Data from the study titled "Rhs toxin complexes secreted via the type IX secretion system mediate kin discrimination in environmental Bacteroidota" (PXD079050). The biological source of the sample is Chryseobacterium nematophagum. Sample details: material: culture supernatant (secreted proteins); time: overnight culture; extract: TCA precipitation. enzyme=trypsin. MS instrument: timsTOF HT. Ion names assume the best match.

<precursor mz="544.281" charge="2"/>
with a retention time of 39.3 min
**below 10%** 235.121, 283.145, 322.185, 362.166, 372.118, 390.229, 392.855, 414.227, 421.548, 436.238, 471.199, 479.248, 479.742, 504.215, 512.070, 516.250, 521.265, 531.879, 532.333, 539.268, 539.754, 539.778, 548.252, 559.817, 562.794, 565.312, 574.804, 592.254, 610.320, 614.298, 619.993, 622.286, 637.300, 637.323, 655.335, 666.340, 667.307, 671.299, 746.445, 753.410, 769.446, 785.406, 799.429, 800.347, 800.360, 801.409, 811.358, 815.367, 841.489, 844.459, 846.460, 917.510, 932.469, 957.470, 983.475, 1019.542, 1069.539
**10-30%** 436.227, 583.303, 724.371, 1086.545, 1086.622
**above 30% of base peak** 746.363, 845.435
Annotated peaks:
mz,ion
436.23,y4
583.30,y5 +F
746.36,y6 +Y
845.44,y7 +V
Sequences that fit:
#1 NQVYFGFGR - likely, 80%